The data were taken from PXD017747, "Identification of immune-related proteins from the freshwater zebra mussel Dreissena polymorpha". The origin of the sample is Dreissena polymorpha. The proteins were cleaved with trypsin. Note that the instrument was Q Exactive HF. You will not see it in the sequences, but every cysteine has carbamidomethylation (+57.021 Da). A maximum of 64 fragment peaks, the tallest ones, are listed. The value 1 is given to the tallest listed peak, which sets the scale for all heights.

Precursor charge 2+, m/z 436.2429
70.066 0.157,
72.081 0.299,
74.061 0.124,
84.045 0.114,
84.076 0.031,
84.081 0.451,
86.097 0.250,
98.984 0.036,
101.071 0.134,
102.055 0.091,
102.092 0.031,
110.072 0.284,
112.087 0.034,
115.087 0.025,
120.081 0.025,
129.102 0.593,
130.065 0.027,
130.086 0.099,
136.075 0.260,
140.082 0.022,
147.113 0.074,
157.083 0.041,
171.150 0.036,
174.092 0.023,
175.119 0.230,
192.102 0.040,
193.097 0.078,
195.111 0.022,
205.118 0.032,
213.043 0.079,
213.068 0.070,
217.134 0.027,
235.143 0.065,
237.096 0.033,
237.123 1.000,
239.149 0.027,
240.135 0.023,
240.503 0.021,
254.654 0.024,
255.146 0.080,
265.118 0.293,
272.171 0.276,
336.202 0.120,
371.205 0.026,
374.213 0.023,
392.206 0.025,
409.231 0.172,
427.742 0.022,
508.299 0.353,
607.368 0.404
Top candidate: TYVVHPR
Match probability: 0.99
PTMs: none
Precursor error: +0.1 ppm
Share of listed intensity explained: 61%
From protein: NIPSNAP domain-containing protein (DPMN_162890, A0A9D4ITY3)
Neutral mass: 870.471 Da
Matched peaks: 175.119 -> y1, 272.171 -> y2, 409.231 -> y3, 508.299 -> y4, 254.654 -> y4++, 607.368 -> y5, 265.118 -> b2, 255.146 -> y2-NH3, 392.206 -> y3-NH3, 74.061 -> a1, 237.123 -> a2, 336.202 -> int VVH, 70.066 -> imm P, 72.081 -> imm V, 110.072 -> imm H, 112.087 -> imm R-NH3, 136.075 -> imm Y